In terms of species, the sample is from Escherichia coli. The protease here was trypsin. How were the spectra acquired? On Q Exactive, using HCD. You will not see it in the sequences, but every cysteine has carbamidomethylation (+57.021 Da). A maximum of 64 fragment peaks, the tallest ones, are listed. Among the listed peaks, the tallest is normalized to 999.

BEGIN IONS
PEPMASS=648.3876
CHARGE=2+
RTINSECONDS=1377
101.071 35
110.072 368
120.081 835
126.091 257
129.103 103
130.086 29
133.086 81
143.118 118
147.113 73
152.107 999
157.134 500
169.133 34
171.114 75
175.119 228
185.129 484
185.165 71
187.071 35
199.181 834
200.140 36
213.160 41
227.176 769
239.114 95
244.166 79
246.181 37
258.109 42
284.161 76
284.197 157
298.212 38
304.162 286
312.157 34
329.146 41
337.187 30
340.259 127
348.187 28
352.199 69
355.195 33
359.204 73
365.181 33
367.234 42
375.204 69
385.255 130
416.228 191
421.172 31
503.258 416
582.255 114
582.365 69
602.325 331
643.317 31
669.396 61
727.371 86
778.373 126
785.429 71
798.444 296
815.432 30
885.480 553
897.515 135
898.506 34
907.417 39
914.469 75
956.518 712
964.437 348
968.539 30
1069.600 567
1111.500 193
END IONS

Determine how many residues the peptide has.
Residue count: 12.

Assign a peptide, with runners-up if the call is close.
1. LIIASK[+68.0262]VSGPSR [0.99]

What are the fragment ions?
internal-IA-CO 157.134 | y_1 175.119 | internal-IA 185.129 | a_2 199.181 | b_2 227.176 | internal-SK[+68.0262] 284.161 | internal-IIA 298.212 | internal-SGPS 329.146 | internal-ASK[+68.0262]-H2O 337.187 | b_3 340.259 | internal-ASK[+68.0262] 355.195 | y_3 359.204 | y_4 416.228 | y_5 503.258 | y_6 602.325 | y_7 798.444 | y_8 885.480 | y_9 956.518 | y_10 1069.600